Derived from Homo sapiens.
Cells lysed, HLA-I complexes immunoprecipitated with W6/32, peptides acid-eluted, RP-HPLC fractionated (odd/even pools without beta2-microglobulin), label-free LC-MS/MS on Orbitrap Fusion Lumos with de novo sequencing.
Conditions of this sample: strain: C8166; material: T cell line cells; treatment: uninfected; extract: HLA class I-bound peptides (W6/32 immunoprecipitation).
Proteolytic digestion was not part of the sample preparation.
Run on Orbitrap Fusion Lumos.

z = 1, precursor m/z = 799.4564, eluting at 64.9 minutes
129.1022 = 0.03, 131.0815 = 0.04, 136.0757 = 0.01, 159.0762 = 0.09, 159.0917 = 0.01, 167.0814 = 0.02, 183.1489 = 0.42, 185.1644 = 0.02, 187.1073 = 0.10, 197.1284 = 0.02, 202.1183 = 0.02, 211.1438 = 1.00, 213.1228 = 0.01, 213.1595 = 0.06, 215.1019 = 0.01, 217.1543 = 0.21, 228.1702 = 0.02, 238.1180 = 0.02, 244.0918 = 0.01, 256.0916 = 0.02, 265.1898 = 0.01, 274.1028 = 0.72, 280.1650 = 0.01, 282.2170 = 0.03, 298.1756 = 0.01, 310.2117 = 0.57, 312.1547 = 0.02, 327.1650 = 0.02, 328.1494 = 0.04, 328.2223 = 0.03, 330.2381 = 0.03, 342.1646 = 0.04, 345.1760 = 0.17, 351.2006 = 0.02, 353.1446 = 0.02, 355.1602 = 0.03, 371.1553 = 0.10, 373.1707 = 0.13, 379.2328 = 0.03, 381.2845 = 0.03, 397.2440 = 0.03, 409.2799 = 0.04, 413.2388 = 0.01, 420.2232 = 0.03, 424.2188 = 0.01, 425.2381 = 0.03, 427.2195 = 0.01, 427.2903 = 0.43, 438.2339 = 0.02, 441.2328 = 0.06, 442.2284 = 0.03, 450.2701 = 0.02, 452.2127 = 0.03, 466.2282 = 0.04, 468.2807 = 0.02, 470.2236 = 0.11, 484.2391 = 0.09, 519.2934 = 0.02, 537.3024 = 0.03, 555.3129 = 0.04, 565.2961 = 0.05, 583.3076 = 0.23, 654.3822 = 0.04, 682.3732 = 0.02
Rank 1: SADVPLVV
Confidence: confident
Molecular formula: C36H62N8O12 | Calculated mass: 798.4487 Da | Error: +0.5 ppm | Share of listed intensity explained: 54% | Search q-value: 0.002 | Order not shown by the fragments: S1-A2
Fragment matches: a2 at 131.0815 | b2 at 159.0762 | y2 at 217.1543 | b3 at 274.1028 | internal VPL at 310.2117 | internal DVP at 312.1547 | y3 at 330.2381 | a4 at 345.1760 | b4-H2O at 355.1602 | b4 at 373.1707 | y4-H2O at 409.2799 | internal DVPL at 425.2381 | y4 at 427.2903 | a5 at 442.2284 | b5-H2O at 452.2127 | b5 at 470.2236 | a6 at 555.3129 | b6-H2O at 565.2961 | b6 at 583.3076 | a7 at 654.3822 | b7 at 682.3732